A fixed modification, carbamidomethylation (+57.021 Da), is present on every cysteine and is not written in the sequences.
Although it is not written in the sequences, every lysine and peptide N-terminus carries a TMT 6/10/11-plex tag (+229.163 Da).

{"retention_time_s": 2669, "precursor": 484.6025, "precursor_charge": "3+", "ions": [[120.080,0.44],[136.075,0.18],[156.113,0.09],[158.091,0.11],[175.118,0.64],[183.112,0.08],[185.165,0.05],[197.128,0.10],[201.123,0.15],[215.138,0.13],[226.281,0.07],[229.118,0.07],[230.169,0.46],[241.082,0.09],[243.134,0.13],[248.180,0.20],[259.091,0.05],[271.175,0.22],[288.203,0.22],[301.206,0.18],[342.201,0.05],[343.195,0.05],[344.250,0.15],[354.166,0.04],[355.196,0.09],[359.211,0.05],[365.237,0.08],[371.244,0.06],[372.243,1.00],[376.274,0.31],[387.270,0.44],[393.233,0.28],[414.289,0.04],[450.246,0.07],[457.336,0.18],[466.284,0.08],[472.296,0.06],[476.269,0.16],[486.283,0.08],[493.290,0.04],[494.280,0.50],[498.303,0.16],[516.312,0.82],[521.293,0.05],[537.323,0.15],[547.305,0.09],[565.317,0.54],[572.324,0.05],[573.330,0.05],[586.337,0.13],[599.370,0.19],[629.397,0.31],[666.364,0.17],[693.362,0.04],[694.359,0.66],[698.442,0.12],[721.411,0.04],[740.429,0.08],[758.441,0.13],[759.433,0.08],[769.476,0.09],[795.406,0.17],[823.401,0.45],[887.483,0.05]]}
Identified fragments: y1 +R = 175.118; y2 +L = 288.203; y3 +V = 387.270; y4 +E = 516.312; y5 +I = 629.397; y6 +E = 758.441; y7 +E = 887.483; b1 +Y = 393.233; b2 +T = 494.280; b3 +A = 565.317; b4 +E = 694.359; b5 +E = 823.401; y1-NH3 = 158.091; y2-NH3 = 271.175; y4-H2O = 498.303; y6-H2O = 740.429; b2-H2O = 476.269; b3-H2O = 547.305; a1 = 365.237; a2 = 466.284; a3 = 537.323; a4 = 666.364; a5 = 795.406; internal EV-CO = 201.123; internal EI-CO = 215.138; internal EV = 229.118; internal EE-H2O = 241.082; internal EI = 243.134; internal EE = 259.091; internal IEV = 342.201; Imm-Y = 136.075; intact tag = 230.169
Rank 1: YTAEEIEVLR [firm, 99%]
Chemical formula: C62[13C]4H107N14[15N]O21
Monoisotopic mass: 1450.7870 Da
Backbone bonds with an ion: 9 of 9
Taxon: Homo sapiens
Observed mass: 1450.786 Da

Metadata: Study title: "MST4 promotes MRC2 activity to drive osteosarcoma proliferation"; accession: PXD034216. Source species: Homo sapiens. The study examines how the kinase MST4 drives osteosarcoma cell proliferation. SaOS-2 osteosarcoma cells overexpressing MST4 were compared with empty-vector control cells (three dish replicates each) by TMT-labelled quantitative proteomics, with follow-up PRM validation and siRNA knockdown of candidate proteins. Experimental condition: strain: SaOS-2; material: osteosarcoma cells; tmt mix: MST4 overexpression and empty vector control, three replicates each. Proteins were cut into peptides with trypsin. Instrument and fragmentation method: Orbitrap Fusion, HCD.